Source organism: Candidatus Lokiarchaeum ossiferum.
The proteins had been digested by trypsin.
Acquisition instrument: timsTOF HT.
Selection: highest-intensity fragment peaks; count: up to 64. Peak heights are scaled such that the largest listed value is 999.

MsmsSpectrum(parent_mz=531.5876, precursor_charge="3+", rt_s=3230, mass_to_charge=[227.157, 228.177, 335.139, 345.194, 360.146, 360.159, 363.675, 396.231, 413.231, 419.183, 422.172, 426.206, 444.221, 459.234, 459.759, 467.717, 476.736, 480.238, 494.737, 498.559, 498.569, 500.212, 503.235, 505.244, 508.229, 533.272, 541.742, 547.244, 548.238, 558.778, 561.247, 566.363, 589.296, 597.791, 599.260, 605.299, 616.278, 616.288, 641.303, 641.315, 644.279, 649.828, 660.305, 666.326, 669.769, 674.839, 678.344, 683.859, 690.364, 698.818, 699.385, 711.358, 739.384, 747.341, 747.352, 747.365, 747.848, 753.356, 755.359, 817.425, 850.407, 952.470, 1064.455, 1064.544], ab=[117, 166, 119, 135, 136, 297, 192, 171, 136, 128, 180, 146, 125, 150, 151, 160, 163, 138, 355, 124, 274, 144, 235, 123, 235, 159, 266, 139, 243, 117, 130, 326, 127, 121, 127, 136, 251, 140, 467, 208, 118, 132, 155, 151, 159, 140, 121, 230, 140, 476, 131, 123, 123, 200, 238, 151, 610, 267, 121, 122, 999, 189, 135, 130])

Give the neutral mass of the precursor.
1591.741 Da, where the mass equals 3 times (m/z − 1.00728).

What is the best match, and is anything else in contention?
  VPDFFHPSGFEWK, 99%

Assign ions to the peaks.
y5 = 666.326; y6 = 753.356; y7 = 850.407; y10^2+ = 641.303; y11^2+ = 698.818; y12^2+ = 747.341; y3-H2O = 444.221; PDFFH internal = 644.279

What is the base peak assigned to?
The ion observed at m/z 850.407 is y7. It represents the last 7 residues (PSGFEWK), charge 1+.